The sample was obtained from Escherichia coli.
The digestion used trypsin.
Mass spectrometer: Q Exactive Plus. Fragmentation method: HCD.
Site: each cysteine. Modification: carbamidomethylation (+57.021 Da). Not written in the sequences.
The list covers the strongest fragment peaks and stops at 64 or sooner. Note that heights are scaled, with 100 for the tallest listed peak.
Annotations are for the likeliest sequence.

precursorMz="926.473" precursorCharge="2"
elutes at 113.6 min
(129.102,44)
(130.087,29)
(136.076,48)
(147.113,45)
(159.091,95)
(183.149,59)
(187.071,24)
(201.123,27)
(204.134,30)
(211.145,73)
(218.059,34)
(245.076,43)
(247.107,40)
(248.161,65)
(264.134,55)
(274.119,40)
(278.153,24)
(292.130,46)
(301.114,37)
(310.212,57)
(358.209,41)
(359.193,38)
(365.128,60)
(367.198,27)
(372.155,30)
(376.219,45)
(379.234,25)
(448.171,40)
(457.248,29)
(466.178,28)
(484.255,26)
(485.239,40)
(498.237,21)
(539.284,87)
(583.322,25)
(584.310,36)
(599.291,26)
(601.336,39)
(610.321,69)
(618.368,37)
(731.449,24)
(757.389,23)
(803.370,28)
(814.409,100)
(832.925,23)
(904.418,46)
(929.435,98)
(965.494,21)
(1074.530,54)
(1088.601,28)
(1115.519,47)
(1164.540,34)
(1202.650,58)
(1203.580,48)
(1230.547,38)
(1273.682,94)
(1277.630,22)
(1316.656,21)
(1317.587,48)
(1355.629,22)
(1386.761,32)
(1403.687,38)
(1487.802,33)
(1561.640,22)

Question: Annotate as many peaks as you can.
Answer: y11 = 1273.682, b3 = 365.128, y10 = 1202.650, y1 = 147.113, y1-H2O = 129.102, b4-H2O = 448.171, y5-NH3 = 601.336, y5 = 618.368, b2 = 218.059, y13 = 1487.802, y12 = 1386.761, y1-NH3 = 130.087, y9 = 1088.601, b4 = 466.178, y6 = 731.449, y2 = 278.153

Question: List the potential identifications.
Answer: CGFTLANEEVINLLMK
Match probability: 99%
Likely also present: QYPIVSIEDGLDESDWDGFAYQTK/3 at m/z 926.09, with y2 = 248.161, b2 = 292.130, y3 = 376.219, y4 = 539.284, y5 = 610.321, y6 = 757.389, y7 = 814.409, y8 = 929.435, y9 = 1115.519, y10 = 1230.547, y13 = 1561.640